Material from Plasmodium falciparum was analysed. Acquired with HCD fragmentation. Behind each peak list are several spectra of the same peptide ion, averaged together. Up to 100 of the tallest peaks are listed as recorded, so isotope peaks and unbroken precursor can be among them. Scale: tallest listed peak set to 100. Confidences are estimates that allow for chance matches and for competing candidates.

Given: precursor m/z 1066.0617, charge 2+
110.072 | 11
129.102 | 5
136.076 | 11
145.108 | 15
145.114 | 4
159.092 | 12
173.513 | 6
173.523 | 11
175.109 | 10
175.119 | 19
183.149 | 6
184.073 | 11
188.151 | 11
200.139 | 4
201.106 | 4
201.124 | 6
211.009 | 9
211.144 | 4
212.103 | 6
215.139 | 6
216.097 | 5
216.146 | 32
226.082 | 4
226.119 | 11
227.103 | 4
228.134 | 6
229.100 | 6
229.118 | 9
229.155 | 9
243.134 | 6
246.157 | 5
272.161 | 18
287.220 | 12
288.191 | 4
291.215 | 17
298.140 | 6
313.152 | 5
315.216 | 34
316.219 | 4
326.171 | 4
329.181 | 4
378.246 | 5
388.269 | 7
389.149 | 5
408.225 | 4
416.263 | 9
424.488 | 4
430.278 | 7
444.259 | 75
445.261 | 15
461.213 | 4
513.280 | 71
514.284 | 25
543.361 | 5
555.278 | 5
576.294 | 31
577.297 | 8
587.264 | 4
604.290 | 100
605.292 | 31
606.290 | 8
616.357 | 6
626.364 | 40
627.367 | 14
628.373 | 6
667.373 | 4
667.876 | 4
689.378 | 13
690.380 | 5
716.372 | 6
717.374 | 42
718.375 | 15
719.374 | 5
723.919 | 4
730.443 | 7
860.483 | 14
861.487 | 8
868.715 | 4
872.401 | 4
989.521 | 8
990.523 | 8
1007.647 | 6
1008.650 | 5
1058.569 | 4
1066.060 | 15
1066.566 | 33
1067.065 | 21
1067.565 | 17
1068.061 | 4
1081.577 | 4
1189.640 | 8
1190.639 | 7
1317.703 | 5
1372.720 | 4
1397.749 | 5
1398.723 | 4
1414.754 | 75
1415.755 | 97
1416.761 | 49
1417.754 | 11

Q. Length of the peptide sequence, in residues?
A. 17 residues long.

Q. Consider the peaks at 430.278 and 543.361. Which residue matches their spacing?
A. Subtraction gives 113.083, which matches the residue mass of leucine or isoleucine (L/I) (113.084).

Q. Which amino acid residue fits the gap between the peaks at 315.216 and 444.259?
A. Peak-to-peak difference 129.043; matches glutamate (E), residue mass 129.043.

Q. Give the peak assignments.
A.
cleaved tag	145.11
imm W	159.09
y1+	175.12
int IP-CO	183.15
a1+	188.15
int SI	201.12
int IP	211.14
int IE-CO	215.14
int QS	216.10
b1+	216.15
int PQ	226.12
int VE	229.12
int IE	243.13
y2+	246.16
a2+	287.22
int PQS	313.15
b2+	315.22
b2+ M+1	316.22
int QSI	329.18
int VEC[Carbamidomethyl]	389.15
a3+	416.26
y4+	430.28
b3+	444.26
b3+ M+1	445.26
int SIEM	461.21
y5+	543.36
int PQSIE	555.28
a4+	576.29
a4+ M+1	577.30
b4+	604.29
b4+ M+1	605.29
b4+ M+2	606.29
a5+	689.38
a5+ M+1	690.38
b5+	717.37
b5+ M+1	718.38
b5+ M+2	719.37
y7+	860.48
y7+ M+1	861.49
y8+	989.52
y8+ M+1	990.52
precursor++	1066.06
precursor++ M+1	1066.57
precursor++ M+2	1067.07
precursor++ M+3	1067.57
y10+	1189.64
y10+ M+1	1190.64
y11+	1317.70
y12+	1414.75
y12+ M+1	1415.76
y12+ M+2	1416.76
y12+ M+3	1417.75

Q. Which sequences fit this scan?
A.
- [iTRAQ4plex]-AVEC[Carbamidomethyl]IPQSIEMWIALAR [0.99]

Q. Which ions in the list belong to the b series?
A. b1, b2, b3, b4 and b5.